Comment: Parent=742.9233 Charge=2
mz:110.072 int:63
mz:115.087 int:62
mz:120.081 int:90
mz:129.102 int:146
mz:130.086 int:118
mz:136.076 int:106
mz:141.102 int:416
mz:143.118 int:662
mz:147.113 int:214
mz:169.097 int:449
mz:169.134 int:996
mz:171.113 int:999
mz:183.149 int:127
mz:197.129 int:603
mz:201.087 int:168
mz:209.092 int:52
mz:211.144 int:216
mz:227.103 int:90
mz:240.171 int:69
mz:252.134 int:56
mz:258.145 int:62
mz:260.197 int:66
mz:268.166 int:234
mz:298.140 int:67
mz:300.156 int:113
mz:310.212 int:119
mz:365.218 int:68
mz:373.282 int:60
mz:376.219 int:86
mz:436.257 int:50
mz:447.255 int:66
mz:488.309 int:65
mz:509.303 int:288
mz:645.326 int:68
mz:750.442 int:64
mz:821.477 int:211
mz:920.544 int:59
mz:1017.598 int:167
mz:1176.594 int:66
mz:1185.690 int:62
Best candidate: VAEPAPVAYVDLLK
Match confidence: 0.99
Modified residues: none | Formula: C70H113N15O20 | Calculated mass: 1483.8286 Da | Share of listed intensity explained: 86% | Cleavages seen: 10 of 13 | From protein: Phosphoribosylformylglycinamidine synthase (purL, A0AAW4AUM6) | Species: Vibrio anguillarum | Order not fixed by the main ion series: V1-A2, P4-A5, Y9-V10
Fragment annotation: 129.102 -> y1-H2O, 130.086 -> y1-NH3, 136.076 -> imm. Y, 141.102 -> internal PA-CO, 143.118 -> a2, 147.113 -> y1, 169.097 -> internal PA, 169.134 -> internal PV-CO, 171.113 -> b2, 197.129 -> internal PV, 201.087 -> internal AE, 209.092 -> internal EP-H2O, 227.103 -> internal EP, 260.197 -> y2, 268.166 -> internal APV, 298.140 -> internal AEP, 300.156 -> b3, 365.218 -> internal PAPV, 373.282 -> y3, 436.257 -> internal PAPVA, 488.309 -> y4, 509.303 -> y9 2+, 645.326 -> internal PVAYVD, 750.442 -> y6, 821.477 -> y7, 920.544 -> y8, 1017.598 -> y9, 1185.690 -> y11

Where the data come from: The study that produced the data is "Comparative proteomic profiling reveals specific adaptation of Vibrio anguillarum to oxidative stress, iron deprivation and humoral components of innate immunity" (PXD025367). The sample was taken from Vibrio anguillarum. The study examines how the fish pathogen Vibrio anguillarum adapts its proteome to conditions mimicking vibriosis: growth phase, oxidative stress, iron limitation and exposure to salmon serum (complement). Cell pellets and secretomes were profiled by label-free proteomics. Cultures in LB with 2% salt (LBs20) at 25°C harvested at several OD600 values or grown in M9va with salmon serum; pellet and secretome separated, bead homogenization, TCA precipitation, trypsin digestion, nanoLC-MS/MS on Ultimate 3000 with Q Exactive. The peptides result from digestion with trypsin. Fragmentation was carried out by HCD, with Q Exactive as the instrument.